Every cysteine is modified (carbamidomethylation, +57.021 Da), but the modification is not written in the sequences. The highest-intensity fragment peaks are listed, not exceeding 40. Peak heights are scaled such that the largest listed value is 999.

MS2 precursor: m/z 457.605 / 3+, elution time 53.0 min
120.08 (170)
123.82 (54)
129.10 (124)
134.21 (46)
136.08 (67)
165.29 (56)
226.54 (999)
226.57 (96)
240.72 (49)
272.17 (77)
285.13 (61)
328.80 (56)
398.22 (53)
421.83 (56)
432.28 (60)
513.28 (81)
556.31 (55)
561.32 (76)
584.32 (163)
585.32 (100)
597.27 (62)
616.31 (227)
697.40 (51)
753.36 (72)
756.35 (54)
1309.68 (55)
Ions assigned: 432.28: y4; 561.32: y5 +E; 513.28: b5; 584.32: b6 +A; 697.40: b7 +L; 129.10: y1-H2O
Interpretation: LRGDAALLELTAK
How sure: fairly confident, 90%
Modified residues: none
Explained intensity: 18%
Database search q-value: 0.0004

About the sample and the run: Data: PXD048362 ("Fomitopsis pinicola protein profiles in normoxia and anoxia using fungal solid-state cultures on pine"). The sample material stems from Fomitopsis pinicola. Digested with trypsin. The experiment used Orbitrap Exploris 480 as its mass spectrometer.